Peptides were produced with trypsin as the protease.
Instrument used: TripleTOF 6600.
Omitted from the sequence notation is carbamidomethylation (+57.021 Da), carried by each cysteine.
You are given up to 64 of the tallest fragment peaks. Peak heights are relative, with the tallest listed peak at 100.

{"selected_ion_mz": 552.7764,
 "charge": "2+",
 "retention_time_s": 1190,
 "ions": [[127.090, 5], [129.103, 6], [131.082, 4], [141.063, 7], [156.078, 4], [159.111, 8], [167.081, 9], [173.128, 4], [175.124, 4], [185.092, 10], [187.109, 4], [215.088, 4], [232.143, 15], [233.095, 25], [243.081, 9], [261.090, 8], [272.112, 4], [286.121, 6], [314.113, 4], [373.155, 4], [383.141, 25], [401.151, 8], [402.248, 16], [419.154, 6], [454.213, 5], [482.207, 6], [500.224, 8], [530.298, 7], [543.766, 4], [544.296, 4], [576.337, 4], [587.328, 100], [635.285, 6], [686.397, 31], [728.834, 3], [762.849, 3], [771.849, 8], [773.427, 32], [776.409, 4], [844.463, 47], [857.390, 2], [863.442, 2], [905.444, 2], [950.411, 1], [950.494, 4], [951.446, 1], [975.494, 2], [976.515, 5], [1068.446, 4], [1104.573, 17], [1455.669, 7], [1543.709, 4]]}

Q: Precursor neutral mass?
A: In daltons, 1103.538, from (m/z − 1.00728) × 2.

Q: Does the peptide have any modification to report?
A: No, there is none to report.

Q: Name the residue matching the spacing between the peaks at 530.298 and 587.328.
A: A difference of 57.030 is observed; it matches glycine (G), residue mass 57.021.

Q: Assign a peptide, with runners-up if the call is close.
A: EMASVGQAVGR - almost certain, 99%

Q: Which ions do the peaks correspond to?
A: 187.109 = int SV, 232.143 = y2+, 233.095 = a2+, 243.081 = b2-H2O+, 261.090 = b2+, 314.113 = b3-H2O+, 401.151 = b4-H2O+, 402.248 = y4+, 419.154 = b4+, 500.224 = b5-H2O+, 530.298 = y5+, 543.766 = precursor-H2O++, 587.328 = y6+, 686.397 = y7+, 773.427 = y8+, 844.463 = y9+, 975.494 = y10+

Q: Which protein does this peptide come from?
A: Enhancer of mRNA-decapping protein 4 (LOC101499690, A0A3Q7XA71), residues 1017 to 1027.

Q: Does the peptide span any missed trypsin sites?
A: No, none.